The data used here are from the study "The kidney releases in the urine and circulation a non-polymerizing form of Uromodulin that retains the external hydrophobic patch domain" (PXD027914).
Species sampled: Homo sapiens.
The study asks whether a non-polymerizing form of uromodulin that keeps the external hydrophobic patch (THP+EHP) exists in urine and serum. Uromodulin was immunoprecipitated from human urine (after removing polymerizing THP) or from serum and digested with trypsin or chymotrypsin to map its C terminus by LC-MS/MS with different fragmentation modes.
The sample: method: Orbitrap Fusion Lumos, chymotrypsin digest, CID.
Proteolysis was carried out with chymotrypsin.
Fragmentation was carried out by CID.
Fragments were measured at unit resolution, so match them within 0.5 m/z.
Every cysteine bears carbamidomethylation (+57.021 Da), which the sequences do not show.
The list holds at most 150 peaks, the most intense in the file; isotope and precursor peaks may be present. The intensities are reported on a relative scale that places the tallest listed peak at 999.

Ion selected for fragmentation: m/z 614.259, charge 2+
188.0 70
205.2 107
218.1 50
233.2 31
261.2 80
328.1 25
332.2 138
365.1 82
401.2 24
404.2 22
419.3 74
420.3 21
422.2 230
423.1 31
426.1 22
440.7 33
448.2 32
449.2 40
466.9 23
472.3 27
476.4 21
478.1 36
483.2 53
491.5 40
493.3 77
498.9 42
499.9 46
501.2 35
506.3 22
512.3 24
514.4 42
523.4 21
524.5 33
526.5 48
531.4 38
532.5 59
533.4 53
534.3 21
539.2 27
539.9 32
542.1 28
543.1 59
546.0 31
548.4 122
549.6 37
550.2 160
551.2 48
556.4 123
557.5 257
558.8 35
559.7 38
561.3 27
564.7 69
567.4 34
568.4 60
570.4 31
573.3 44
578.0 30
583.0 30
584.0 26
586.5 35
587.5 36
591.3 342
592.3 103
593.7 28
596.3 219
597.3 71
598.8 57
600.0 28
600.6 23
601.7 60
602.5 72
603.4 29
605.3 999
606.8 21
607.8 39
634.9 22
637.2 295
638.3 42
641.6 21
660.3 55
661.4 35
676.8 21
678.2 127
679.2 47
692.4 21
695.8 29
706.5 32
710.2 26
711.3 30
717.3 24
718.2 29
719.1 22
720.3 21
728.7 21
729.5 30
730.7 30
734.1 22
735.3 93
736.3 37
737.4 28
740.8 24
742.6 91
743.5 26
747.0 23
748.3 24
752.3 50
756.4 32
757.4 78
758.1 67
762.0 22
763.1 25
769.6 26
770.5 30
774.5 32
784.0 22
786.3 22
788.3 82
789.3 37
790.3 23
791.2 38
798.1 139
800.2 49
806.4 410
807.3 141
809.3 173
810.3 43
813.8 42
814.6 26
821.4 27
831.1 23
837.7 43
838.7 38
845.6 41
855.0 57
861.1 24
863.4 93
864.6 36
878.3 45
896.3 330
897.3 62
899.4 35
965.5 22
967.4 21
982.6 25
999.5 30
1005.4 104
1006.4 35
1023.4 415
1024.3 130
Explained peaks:
205.2,y1
233.2,a2
261.2,b2
332.2,b3
365.1,y2
401.2,b4-H2O
419.3,b4
420.3,b4 13C
422.2,y3
423.1,y3 13C
550.2,y5
551.2,y5 13C
573.3,b6-H2O
591.3,b6
592.3,b6 13C
605.3,precursor-H2O^2+
637.2,y6
638.3,y6 13C
660.3,b7-H2O
678.2,b7
679.2,b7 13C
717.3,b8-H2O
735.3,b8
736.3,b8 13C
752.3,y7
788.3,b9-H2O
789.3,b9-H2O 13C
806.4,b9
807.3,b9 13C
809.3,y8
810.3,y8 13C
863.4,b10
878.3,y9-H2O
896.3,y9
897.3,y9 13C
967.4,y10
1005.4,b11-H2O
1006.4,b11-H2O 13C
1023.4,b11
1024.3,b11 13C
Ranking: {"LFASGDSGAGCW": "99%"}
Modifications: only the fixed ones; Monoisotopic mass: 1226.5026 Da; Explained intensity: 54%; Bonds covered: 10 of 11; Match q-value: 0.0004; Protein match: Tripeptidyl-peptidase 1 (TPP1, O14773); Location: 355-366; Measured neutral mass: 1226.503 Da; Stretches of unproven order: L1-F2